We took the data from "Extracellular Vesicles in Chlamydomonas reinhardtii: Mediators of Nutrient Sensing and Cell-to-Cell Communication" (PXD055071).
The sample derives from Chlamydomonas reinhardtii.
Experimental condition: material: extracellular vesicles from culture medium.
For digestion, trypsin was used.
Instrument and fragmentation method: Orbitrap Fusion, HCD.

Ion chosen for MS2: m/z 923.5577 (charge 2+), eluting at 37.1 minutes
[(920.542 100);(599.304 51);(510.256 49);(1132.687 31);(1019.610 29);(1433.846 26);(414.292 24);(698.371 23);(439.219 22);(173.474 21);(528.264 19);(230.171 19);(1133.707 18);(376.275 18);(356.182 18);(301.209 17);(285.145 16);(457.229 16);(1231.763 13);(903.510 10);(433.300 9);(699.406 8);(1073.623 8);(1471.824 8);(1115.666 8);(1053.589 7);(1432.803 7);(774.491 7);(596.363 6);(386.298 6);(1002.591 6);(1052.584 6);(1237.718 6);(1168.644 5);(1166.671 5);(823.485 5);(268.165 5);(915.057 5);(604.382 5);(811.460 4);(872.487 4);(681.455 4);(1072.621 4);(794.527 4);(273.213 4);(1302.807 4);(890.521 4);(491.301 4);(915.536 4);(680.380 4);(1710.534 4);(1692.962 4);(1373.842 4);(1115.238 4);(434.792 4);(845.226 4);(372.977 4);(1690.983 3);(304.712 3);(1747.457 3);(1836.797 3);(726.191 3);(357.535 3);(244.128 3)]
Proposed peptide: (tmt)-ALPVALYDAVLDK(tmt) [99%]
Modifications: a TMT 6/10/11-plex tag on the N-terminus and a TMT 6/10/11-plex tag on K13 | Elemental formula: C81[13C]8H146N16[15N]2O23 | Theoretical neutral mass: 1845.1017 Da | Bond coverage: 8 of 12 | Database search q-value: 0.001 | From protein: Protein kinase domain-containing protein (CHLRE_17g712600v5, A0A2K3CPN7) | Residues: 169-181 | Neutral mass: 1845.101 Da | Stretches of unproven order: P3-A5, Y7-D8, A9-V10
Labelled peaks:
b2 414.292
tag ion 230.171
y1 376.275
b1 301.209
y7 13C 1053.589
y11 1432.803
y5 774.491
a2 386.298
y7 1052.584
precursor-NH3++ 915.057
y3 604.382
y6-NH3 872.487
b5 681.455
b8 1072.621
b6 794.527
a1 273.213
y2 491.301